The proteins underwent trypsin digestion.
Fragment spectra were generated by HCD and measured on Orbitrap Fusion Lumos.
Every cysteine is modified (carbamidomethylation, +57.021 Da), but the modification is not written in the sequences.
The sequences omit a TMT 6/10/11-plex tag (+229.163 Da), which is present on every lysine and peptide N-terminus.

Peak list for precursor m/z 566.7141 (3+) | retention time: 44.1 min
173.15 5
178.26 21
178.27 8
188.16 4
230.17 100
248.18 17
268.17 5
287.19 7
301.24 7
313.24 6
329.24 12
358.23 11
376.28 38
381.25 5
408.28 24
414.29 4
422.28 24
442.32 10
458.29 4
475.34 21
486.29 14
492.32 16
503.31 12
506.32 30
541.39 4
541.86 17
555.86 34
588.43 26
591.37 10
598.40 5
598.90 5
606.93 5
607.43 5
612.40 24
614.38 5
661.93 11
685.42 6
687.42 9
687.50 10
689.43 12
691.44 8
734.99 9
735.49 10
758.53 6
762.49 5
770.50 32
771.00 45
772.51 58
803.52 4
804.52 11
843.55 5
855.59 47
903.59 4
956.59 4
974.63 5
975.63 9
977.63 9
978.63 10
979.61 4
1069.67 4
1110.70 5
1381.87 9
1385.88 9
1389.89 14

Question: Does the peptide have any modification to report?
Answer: None.

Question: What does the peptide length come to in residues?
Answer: Length: 10 residues.

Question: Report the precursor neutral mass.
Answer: That works out to 1697.120 Da: (m/z − 1.00728) × 3.

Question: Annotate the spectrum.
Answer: whole tag at 230.17, y6 at 855.59, y1 at 376.28, b7²⁺ at 555.86, b6²⁺ at 506.32, y3 at 588.43, b4²⁺ at 422.28, b8²⁺ at 612.40, y2 at 475.34, b3 at 486.29, b9²⁺ at 661.93, b2 at 358.23, y4 at 687.50, b1 at 287.19, y5 at 758.53, y7²⁺ iso1 at 607.43, b7 at 1110.70, internal PAVL at 381.25, b4 at 843.55, y7²⁺ at 606.93, internal PAV at 268.17, a3 at 458.29

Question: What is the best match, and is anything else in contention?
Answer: GAQKPAVLVK
P(correct): 99%

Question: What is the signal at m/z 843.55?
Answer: The signal at m/z 843.55 is annotated b4: the first 4 residues (GAQK), charge 1+.

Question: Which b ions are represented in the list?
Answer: b1, b2, b3, b4, b6, b7, b8 and b9.